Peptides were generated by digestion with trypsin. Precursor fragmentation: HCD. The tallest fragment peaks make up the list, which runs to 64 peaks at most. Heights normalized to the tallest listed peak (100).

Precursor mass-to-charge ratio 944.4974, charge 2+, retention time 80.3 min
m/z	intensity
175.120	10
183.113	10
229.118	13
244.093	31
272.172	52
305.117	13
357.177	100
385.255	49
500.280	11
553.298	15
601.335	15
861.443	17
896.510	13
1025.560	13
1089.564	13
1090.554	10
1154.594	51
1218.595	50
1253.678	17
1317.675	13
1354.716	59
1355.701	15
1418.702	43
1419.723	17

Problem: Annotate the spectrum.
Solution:
y(1) +R	175.120
y(2) +P	272.172
y(3) +I	385.255
y(4) +D	500.280
y(5) +T	601.335
y(7) +M(+15.99)L	861.443
y(9) +EV	1089.564
y(10) +E	1218.595
y(11) +V	1317.675
y(12) +T	1418.702
b(2) +LD	229.118
b(3) +Q	357.177
y(9)-CH4SO	1025.560
y(11)-CH4SO	1253.678
y(12)-CH4SO	1354.716
b(5)-H2O	553.298
DQ internal	244.093

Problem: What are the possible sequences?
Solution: LDQITVEEVM(+15.99)LTDIPR (prob. 99%)